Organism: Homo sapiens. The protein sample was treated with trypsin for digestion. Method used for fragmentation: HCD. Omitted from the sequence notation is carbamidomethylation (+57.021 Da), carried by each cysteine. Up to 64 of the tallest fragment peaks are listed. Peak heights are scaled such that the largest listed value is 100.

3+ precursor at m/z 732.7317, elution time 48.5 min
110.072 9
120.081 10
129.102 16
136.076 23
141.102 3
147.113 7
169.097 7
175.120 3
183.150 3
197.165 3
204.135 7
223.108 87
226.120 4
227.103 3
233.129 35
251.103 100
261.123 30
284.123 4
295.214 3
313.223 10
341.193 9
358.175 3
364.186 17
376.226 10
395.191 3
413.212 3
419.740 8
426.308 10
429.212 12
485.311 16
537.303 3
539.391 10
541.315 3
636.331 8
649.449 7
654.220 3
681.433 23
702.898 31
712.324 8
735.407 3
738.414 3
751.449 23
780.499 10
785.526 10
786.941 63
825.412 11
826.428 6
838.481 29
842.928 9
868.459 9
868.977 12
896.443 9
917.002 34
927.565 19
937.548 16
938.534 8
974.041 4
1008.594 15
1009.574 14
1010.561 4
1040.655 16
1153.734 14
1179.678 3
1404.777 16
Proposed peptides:
  SYLPYPAPEGIAVSPLSLHGK	0.99
Calculated mass: 2195.1627 Da
Cleavages seen: 13 of 20
Source protein: BCL-6 corepressor (BCOR, Q6W2J9)
Protein's organism: Homo sapiens
Precursor neutral mass: 2195.173 Da
Order not shown by the fragments: S1-Y2, P4-Y5, P8-I11, P15-L16, S17-L18
Assigned peaks: imm H (110.072), y1-H2O (129.102), imm Y (136.076), int PA-CO (141.102), y1 (147.113), int PA (169.097), y2 (204.135), a2 (223.108), int PE (227.103), int PY-CO (233.129), b2 (251.103), int PY (261.123), int PEG (284.123), y3 (341.193), int PYP (358.175), b3 (364.186), y7++ (376.226), int PAPE (395.191), y8++ (419.740), int PYPA (429.212), y5 (541.315), y14++ (702.898), y15++ (738.414), y7 (751.449), y16++ (786.941), y8 (838.481), y18++ (917.002), y9 (937.548), y10 (1008.594), y14 (1404.777)